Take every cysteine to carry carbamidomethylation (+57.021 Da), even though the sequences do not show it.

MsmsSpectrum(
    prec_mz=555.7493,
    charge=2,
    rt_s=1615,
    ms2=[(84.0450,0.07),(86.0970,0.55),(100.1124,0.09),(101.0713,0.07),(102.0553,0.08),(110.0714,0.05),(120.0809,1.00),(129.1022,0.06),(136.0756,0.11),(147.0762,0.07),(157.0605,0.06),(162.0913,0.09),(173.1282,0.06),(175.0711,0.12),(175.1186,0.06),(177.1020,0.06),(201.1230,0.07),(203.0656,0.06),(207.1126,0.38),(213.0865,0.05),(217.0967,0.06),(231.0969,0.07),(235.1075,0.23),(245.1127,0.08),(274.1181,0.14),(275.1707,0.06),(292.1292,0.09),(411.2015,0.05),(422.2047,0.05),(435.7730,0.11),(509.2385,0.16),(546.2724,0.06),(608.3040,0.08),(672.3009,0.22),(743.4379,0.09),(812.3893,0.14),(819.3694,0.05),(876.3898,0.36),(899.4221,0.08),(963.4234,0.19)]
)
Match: FSGFYSM[+15.9949]QK
Est. probability: 99%
Competing matches: none
Modified residues: oxidation on M7
Error: -1.0 ppm
Share of listed intensity explained: 65%
Backbone bonds with an ion: 7 of 8
Protein: Cysteine-rich motor neuron 1 protein (CRIM1, Q9NZV1)
Residues: 1015-1023
Taxon: Homo sapiens
Observed mass: 1109.484 Da
Order taken from the database: Q8-K9
Fragment assignments:
- immonium Q-17, 84.0450
- immonium Q, 101.0713
- immonium F, 120.0809
- y1-18, 129.1022
- immonium Y, 136.0756
- a2, 207.1126
- b2-18, 217.0967
- b2, 235.1075
- b3-18, 274.1181
- y2, 275.1707
- b3, 292.1292
- y3, 422.2047
- y4, 509.2385
- y5-64, 608.3040
- y5, 672.3009
- y7-64, 812.3893
- y6, 819.3694
- y7, 876.3898
- y8-64, 899.4221
- y8, 963.4234

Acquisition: The material is from Homo sapiens. Sample details: strain: A549; material: cells; treatment: TNF-alpha; extract: FLAG-TNF receptor complex pull-down, in-gel digestion; method: SILAC labelling; fraction: 3. Enzyme used for proteolysis: trypsin. Fragmentation technique: HCD.